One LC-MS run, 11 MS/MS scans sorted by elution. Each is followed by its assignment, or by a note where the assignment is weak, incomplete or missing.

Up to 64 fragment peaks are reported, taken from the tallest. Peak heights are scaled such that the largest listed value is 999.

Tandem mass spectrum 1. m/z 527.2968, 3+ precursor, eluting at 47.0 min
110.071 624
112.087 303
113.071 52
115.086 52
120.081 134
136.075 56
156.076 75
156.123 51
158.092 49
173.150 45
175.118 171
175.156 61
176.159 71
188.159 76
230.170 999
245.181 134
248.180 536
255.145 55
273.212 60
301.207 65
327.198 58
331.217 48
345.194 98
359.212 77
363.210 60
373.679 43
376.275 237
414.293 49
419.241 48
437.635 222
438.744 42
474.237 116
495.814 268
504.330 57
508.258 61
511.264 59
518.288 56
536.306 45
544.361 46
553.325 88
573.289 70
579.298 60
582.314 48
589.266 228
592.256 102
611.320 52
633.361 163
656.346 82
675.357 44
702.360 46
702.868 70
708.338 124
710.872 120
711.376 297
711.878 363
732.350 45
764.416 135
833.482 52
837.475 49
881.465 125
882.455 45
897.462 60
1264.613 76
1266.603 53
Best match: [TMT6plex]-EDDK[TMT6plex]PC[Carbamidomethyl]K[TMT6plex] as its M+1 isotope (prob. 99%)
Molecular formula: C59[13C]12H118N13[15N]3O21S; Calculated monoisotopic mass: 1577.8692 Da; Order taken from the database: none
Annotation: tag ion at 230.170; a1 at 331.217; b1 at 359.212; y1 at 376.275; b2 at 474.237; y4++ at 495.814; y2 at 536.306; y5++ at 553.325; b3 at 589.266; y3 at 633.361

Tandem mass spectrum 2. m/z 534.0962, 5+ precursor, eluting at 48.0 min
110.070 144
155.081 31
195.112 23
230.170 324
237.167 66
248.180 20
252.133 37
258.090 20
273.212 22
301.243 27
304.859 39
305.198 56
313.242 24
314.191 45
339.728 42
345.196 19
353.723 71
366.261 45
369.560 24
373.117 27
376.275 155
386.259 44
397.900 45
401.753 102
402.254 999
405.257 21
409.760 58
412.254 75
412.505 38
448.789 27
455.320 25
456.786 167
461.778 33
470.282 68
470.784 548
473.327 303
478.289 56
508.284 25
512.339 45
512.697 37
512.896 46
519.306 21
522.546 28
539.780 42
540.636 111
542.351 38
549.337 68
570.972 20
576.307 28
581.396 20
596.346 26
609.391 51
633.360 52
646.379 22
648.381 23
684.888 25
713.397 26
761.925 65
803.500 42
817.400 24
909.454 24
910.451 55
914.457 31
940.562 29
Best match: [TMT6plex]-K[TMT6plex]TDHPP[Oxidation]GPK[TMT6plex]PC[Carbamidomethyl]DC[Carbamidomethyl]PK[TMT6plex] (prob. 40%); alternatively [TMT6plex]-K[TMT6plex]TDHPPGPK[TMT6plex]P[Oxidation]C[Carbamidomethyl]DC[Carbamidomethyl]PK[TMT6plex] (prob. 15%); alternatively [TMT6plex]-K[TMT6plex]TDHPPGP[Oxidation]K[TMT6plex]PC[Carbamidomethyl]DC[Carbamidomethyl]PK[TMT6plex] (prob. 15%)
Localization is not certain.
Annotation, taking the likeliest candidate: immonium H at 110.070; internal GP at 155.081; tag ion at 230.170; y2++ at 237.167; internal PC[Carbamidomethyl] at 258.090; b4+++ at 314.191; internal PC[Carbamidomethyl]D at 373.117; y1 at 376.275; b3++ at 402.254; y2-H2O at 455.320; b4-H2O++ at 461.778; b4++ at 470.784; y2 at 473.327; internal GPK[TMT6plex] at 512.339; b5++ at 519.306; y11+++ at 576.307; internal GPK[TMT6plex]P at 609.391; y3 at 633.360; b3 at 803.500; b4 at 940.562

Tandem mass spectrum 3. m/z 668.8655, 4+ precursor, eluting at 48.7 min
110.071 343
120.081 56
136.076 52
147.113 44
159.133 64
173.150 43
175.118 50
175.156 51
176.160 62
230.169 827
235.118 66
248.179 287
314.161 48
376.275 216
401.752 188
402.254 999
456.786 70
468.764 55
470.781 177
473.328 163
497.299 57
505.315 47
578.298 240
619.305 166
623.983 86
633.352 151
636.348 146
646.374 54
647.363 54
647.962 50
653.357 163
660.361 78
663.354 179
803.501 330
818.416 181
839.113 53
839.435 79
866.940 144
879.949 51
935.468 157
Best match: [TMT6plex]-K[TMT6plex]TDHPPGPK[TMT6plex]PC[Carbamidomethyl]DC[Carbamidomethyl]PK[TMT6plex], carrying a sodium ion in place of a proton (+21.982 Da) at an undetermined site (prob. 40%)
Annotation: immonium H at 110.071; tag ion at 230.169; internal HP at 235.118; y1 at 376.275; b3++ at 402.254; b4++ at 470.781; y2 at 473.328; y11+++ at 578.298; y12+++ at 623.983; y3 at 633.352; b8-NH3++ at 636.348; b3 at 803.501; y10++ at 818.416; y11++ at 866.940; y12++ at 935.468

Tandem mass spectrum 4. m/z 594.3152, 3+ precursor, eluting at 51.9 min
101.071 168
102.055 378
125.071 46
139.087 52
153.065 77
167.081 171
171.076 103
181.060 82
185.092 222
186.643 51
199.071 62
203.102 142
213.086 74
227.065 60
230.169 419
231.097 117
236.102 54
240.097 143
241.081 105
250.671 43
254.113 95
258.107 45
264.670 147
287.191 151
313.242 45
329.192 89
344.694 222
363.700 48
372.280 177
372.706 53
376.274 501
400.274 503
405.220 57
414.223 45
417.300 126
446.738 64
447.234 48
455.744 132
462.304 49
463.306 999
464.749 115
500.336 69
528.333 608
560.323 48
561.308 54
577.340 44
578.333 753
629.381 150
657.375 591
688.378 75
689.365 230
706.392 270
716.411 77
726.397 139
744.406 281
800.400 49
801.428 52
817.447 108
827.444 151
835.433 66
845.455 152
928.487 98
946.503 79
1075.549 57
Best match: [TMT6plex]-GIQESTTEQN[Deamidated]SK[TMT6plex] (prob. 99%)
Molecular formula: C68[13C]8H127N17[15N]2O29; Calculated monoisotopic mass: 1779.9256 Da; Order taken from the database: none
Annotation: immonium Q at 101.071; immonium E at 102.055; internal TT-H2O at 185.092; internal TT at 203.102; internal TE-H2O at 213.086; tag ion at 230.169; internal TE at 231.097; internal QE-H2O at 240.097; internal QE at 258.107; b1 at 287.191; y4-H2O++ at 344.694; a2 at 372.280; y1 at 376.274; b2 at 400.274; y2 at 463.306; a3 at 500.336; b3 at 528.333; y3-H2O at 560.323; y3-NH3 at 561.308; y3 at 578.333; a4 at 629.381; b4 at 657.375; y4-H2O at 688.378; y4-NH3 at 689.365; y4 at 706.392; a5 at 716.411; b5-H2O at 726.397; b5 at 744.406; b6-H2O at 827.444; y5 at 835.433; b6 at 845.455; b7-H2O at 928.487; b7 at 946.503; b8 at 1075.549

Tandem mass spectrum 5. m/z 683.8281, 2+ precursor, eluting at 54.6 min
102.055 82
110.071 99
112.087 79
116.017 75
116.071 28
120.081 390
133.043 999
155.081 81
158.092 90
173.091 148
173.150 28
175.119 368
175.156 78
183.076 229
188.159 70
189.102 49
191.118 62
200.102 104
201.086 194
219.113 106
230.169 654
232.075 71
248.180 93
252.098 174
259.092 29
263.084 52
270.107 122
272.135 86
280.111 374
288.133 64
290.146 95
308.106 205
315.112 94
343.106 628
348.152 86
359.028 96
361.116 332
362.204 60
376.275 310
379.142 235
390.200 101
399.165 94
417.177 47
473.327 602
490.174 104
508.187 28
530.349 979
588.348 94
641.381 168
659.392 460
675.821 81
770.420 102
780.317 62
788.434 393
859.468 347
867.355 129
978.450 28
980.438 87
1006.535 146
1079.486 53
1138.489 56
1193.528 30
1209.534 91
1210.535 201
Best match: EAC[Carbamidomethyl]FAEEGPK[TMT6plex] (prob. 99%)
Molecular formula: C56[13C]4H92N13[15N]O20S; Calculated monoisotopic mass: 1365.6438 Da; Order taken from the database: E1-A2
Annotation: a1 at 102.055; immonium F at 120.081; immonium C(cam) at 133.043; internal GP at 155.081; a2 at 173.091; b2-H2O at 183.076; internal FA-CO at 191.118; b2 at 201.086; internal FA at 219.113; tag ion at 230.169; internal AC[Carbamidomethyl] at 232.075; internal EE at 259.092; internal C[Carbamidomethyl]F-CO at 280.111; internal C[Carbamidomethyl]F at 308.106; b3-H2O at 343.106; internal FAE at 348.152; b3 at 361.116; y1 at 376.275; internal AC[Carbamidomethyl]F at 379.142; y2 at 473.327; b4-H2O at 490.174; b4 at 508.187; y3 at 530.349; y4-H2O at 641.381; y4 at 659.392; y5-H2O at 770.420; y5 at 788.434; y6 at 859.468; y7 at 1006.535

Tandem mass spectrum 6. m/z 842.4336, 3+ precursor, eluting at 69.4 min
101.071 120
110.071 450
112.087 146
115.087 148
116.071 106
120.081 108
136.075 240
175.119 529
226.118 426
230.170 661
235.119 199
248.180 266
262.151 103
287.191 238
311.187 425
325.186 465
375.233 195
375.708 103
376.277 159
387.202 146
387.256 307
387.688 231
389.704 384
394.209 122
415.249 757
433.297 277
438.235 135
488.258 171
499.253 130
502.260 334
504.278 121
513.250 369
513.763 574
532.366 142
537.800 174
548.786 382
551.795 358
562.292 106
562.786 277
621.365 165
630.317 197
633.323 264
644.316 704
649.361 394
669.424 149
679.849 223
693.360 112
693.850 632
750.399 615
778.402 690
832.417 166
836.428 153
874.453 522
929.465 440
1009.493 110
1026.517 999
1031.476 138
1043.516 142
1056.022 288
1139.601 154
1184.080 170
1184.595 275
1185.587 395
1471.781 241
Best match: unknown

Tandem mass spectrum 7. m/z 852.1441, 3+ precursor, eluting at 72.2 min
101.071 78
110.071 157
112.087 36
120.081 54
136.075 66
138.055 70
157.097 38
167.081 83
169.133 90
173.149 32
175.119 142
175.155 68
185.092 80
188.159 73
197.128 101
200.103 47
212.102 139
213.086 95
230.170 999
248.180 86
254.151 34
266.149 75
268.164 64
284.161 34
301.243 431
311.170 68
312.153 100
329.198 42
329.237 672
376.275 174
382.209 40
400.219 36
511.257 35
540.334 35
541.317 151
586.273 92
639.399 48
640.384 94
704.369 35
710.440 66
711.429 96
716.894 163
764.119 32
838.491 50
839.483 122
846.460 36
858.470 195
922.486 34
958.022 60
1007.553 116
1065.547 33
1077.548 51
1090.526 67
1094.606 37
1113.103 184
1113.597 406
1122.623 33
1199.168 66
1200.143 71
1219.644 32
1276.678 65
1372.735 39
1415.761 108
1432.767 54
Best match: [TMT6plex]-VPN[Deamidated]VAQPSVPVAAGPVVRPC[Carbamidomethyl]PGR (prob. 85%)
Molecular formula: C110[13C]4H189N32[15N]O31S; Calculated monoisotopic mass: 2553.4053 Da; Order taken from the database: P2-N3, P7-V9, P10-A13, G14-R18, P19-C20, P21-G22
Annotation: immonium Q at 101.071; immonium R-NH3 at 112.087; internal PS-CO at 157.097; internal PS-H2O at 167.081; internal VP-CO at 169.133; y1 at 175.119; internal PS at 185.092; internal VP at 197.128; internal AQ at 200.103; internal PN[Deamidated] at 213.086; tag ion at 230.170; internal GPV at 254.151; internal PSV-H2O at 266.149; internal PVA at 268.164; internal PSV at 284.161; a1 at 301.243; internal PN[Deamidated]V at 312.153; y3 at 329.198; b1 at 329.237; b3 at 541.317; y5 at 586.273; b4 at 640.384; b5 at 711.429; y14++ at 716.894; b6 at 839.483; prec-NH3+++ at 846.460; y17++ at 858.470; y18++ at 922.486; y19++ at 958.022; y20++ at 1007.553; y10-NH3 at 1077.548; y10 at 1094.606; b20++ at 1113.597; b9 at 1122.623; y12-NH3 at 1219.644; y14-NH3 at 1415.761; y14 at 1432.767

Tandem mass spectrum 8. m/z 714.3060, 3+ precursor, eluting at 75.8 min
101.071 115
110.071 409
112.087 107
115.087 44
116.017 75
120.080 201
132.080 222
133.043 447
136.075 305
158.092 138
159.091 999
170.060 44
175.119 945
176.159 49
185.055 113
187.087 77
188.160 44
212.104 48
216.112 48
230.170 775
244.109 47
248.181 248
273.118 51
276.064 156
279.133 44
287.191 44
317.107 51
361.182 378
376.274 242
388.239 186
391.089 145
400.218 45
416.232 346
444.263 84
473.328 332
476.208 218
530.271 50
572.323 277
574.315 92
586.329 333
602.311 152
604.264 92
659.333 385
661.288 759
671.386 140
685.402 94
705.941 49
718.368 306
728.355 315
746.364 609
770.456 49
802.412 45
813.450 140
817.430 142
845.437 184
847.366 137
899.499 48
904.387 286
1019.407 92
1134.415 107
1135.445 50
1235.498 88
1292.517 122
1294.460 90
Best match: [TMT6plex]-GEWGSVC[Carbamidomethyl]DDGWGQDADR as its M+2 isotope (prob. 99%)
Molecular formula: C86[13C]4H128N25[15N]O33S; Calculated monoisotopic mass: 2137.8962 Da; Order taken from the database: C7-D8, A15-D16
Annotation: immonium Q at 101.071; immonium R-NH3 at 112.087; immonium C(cam) at 133.043; y1-NH3 at 158.092; immonium W at 159.091; y1 at 175.119; internal WG-CO at 216.112; tag ion at 230.170; internal WG at 244.109; y2-NH3 at 273.118; internal C[Carbamidomethyl]D at 276.064; b1 at 287.191; y3 at 361.182; a2 at 388.239; internal C[Carbamidomethyl]DD at 391.089; b2 at 416.232; y4 at 476.208; a3 at 574.315; b3 at 602.311; y5 at 604.264; b4 at 659.333; y6 at 661.288; a5 at 718.368; b5-H2O at 728.355; b5 at 746.364; b6 at 845.437; y7 at 847.366; y8 at 904.387; y9 at 1019.407; y11 at 1294.460

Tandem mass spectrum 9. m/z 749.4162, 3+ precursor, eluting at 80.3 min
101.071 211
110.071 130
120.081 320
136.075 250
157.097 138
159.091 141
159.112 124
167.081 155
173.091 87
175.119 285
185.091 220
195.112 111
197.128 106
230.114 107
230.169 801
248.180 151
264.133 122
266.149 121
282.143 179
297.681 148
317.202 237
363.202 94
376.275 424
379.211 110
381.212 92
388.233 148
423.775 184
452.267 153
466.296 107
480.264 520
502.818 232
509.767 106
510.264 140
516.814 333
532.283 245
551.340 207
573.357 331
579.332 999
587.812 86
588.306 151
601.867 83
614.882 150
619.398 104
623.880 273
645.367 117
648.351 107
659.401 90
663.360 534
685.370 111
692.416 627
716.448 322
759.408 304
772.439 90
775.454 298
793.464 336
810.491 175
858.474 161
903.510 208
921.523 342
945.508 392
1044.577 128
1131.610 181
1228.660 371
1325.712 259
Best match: [TMT6plex]-SYVLTQPPSVSVNLGQTAR (prob. 99%)
Molecular formula: C96[13C]4H165N26[15N]O31; Calculated monoisotopic mass: 2245.2269 Da; Order taken from the database: G15-A18
Annotation: immonium Q at 101.071; immonium Y at 136.075; internal PS-CO at 157.097; internal PS-H2O at 167.081; internal TA at 173.091; y1 at 175.119; internal PS at 185.091; internal PP at 195.112; internal TQ at 230.114; tag ion at 230.169; internal PPS-H2O at 264.133; internal PPS at 282.143; b1 at 317.202; internal PPSV at 381.212; a2 at 452.267; b2 at 480.264; y5 at 532.283; a3 at 551.340; b3 at 579.332; y6 at 645.367; y13++ at 663.360; b4 at 692.416; y7 at 759.408; b5-H2O at 775.454; b5 at 793.464; y8 at 858.474; b6-H2O at 903.510; b6 at 921.523; y9 at 945.508; y10 at 1044.577; y11 at 1131.610; y12 at 1228.660; y13 at 1325.712

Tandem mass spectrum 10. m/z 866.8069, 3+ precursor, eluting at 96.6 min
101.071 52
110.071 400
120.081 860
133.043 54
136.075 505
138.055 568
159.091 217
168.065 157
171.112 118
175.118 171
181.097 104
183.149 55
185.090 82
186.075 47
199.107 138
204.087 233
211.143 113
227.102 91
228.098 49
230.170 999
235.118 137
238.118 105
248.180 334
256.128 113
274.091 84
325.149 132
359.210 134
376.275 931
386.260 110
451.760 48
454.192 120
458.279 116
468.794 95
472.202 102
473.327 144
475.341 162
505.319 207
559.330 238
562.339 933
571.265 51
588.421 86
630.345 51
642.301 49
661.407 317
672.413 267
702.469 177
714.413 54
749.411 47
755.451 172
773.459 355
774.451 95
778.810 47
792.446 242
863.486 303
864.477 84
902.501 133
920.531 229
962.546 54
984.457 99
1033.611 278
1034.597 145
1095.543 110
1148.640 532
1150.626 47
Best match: [TMT6plex]-EVTITFIDP[Oxidation]TGSEVAMVGEK[TMT6plex] as its M+1 isotope (prob. 90%)
Molecular formula: C109[13C]8H191N23[15N]2O38S; Calculated monoisotopic mass: 2596.3712 Da; Order taken from the database: P9-E13
Annotation: immonium F at 120.081; internal VA at 171.112; tag ion at 230.170; b1 at 359.210; y1 at 376.275; b2 at 458.279; y2 at 505.319; b3 at 559.330; y3 at 562.339; y4 at 661.407; b4 at 672.413; b5-H2O at 755.451; b5 at 773.459; y5 at 792.446; y6 at 863.486; b6 at 920.531; y7 at 962.546; b7 at 1033.611; b8 at 1148.640

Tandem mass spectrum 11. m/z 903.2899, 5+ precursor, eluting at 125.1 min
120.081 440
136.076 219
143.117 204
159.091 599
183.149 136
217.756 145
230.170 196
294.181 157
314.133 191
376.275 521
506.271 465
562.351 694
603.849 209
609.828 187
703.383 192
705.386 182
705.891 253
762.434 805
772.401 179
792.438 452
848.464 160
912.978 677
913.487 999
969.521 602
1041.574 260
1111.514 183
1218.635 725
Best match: [TMT6plex]-K[TMT6plex]YFPETWIWDLVAVDASGVAEVGVTVPDTITEWK[TMT6plex] as its M+3 isotope (prob. 60%)
Annotation: immonium F at 120.081; immonium Y at 136.076; immonium W at 159.091; tag ion at 230.170; internal PDT at 314.133; y1 at 376.275; y2 at 562.351; b6-H2O++ at 603.849; y8++ at 609.828; b7++ at 705.891; b8++ at 762.434; y4 at 792.438; b10++ at 912.978; b10++ iso1 at 913.487; b11++ at 969.521; y8 at 1218.635

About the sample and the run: This one is from Felis catus. Digestion enzyme: trypsin. For these measurements the instrument was Q Exactive.